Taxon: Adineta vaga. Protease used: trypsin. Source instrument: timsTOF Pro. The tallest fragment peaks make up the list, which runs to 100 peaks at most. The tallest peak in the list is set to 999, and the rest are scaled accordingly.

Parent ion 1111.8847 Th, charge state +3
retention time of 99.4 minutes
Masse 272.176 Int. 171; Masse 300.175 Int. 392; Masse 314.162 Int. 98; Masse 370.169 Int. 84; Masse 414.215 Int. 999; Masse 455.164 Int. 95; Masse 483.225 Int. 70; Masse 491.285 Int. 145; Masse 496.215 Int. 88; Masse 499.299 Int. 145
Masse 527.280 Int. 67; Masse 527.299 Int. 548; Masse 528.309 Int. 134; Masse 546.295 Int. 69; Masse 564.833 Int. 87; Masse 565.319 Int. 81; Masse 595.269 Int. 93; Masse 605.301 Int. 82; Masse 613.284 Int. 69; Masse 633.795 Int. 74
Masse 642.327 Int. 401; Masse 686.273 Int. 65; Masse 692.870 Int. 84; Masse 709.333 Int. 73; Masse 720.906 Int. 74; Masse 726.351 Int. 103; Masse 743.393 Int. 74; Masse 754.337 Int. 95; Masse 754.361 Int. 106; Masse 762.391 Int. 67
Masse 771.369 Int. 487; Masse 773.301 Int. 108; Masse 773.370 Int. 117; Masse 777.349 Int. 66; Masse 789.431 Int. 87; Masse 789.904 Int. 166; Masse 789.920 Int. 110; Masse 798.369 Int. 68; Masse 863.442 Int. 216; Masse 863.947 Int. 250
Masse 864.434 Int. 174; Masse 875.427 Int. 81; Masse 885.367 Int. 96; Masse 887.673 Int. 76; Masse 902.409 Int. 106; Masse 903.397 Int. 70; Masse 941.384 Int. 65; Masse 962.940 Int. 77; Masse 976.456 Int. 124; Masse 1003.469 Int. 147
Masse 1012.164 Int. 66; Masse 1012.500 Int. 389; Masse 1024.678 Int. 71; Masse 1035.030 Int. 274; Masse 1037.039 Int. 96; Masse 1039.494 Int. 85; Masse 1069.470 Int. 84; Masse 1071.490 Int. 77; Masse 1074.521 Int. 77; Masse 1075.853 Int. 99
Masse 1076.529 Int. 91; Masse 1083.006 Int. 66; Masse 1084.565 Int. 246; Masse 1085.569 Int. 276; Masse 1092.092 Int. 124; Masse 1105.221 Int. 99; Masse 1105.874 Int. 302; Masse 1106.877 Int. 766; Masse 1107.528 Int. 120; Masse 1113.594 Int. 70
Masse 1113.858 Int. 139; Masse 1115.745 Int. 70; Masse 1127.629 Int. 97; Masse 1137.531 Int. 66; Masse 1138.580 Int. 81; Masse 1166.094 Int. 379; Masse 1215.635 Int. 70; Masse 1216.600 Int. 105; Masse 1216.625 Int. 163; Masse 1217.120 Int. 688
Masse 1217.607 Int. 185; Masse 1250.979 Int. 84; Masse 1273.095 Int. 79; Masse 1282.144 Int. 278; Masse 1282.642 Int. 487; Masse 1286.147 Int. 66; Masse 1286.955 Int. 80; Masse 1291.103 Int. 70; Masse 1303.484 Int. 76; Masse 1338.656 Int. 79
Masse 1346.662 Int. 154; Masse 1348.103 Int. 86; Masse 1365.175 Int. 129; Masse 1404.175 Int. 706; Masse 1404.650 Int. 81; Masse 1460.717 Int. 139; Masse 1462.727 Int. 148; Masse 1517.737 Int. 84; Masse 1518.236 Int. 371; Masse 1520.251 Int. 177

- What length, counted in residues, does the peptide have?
  Residues: 28.

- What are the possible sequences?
  LWNLDEMTYVETLFGHQEPIQAIDALMR
Assignment confidence: almost certain, 99%
Also possible: none in contention

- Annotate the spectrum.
  789.431 (y7), 1127.629 (y10), 692.870 (y12 2+), 789.904 (y14 2+), 863.442 (y15 2+), 1035.030 (y18 2+), 1084.565 (y19 2+), 1166.094 (y20 2+), 1216.625 (y21 2+), 1282.144 (y22 2+), 1346.662 (y23 2+), 1404.175 (y24 2+), 1460.717 (y25 2+), 1517.737 (y26 2+), 1012.164 (y26 3+), 300.175 (b2), 414.215 (b3), 527.299 (b4), 642.327 (b5), 771.369 (b6), 902.409 (b7), 1003.469 (b8), 1039.494 (b17 2+), 1273.095 (b21 2+), 1365.175 (b23 2+), 754.337 (b6-NH3), 272.176 (a2), 1105.874 (precursor-H2O 3+), 863.947 (y15 2+ iso1), 1282.642 (y22 2+ iso1)